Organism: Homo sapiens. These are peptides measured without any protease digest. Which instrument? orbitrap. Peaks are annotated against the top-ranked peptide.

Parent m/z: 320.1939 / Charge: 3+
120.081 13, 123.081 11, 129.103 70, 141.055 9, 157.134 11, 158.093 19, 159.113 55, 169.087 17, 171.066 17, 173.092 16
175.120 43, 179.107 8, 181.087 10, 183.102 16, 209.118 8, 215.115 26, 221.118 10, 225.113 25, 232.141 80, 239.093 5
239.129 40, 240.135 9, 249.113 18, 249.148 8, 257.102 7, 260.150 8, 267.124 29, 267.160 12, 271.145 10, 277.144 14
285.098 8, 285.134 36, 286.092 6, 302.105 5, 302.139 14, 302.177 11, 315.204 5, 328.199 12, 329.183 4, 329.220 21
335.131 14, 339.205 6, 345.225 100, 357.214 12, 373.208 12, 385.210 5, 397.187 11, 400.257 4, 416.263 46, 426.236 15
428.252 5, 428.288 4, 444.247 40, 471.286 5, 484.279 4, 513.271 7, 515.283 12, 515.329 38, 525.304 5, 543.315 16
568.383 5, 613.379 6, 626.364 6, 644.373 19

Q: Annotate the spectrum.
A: 175.12 (y1); 232.14 (y2); 345.23 (y3); 416.26 (y4); 515.33 (y5); 644.37 (y6); 315.20 (b3); 444.25 (b4); 543.32 (b5); 158.09 (y1-NH3); 215.12 (y2-NH3); 328.20 (y3-NH3); 626.36 (y6-H2O); 426.24 (b4-H2O); 525.30 (b5-H2O); 159.11 (a2); 339.21 (internal VKE-H2O); 357.21 (internal VKE); 428.25 (internal KEVA)

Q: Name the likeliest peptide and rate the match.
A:
- SVKEVALGR | 99%

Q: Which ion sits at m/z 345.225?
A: m/z 345.225 is labelled y3, which refers to the last 3 residues (LGR), charge 1+.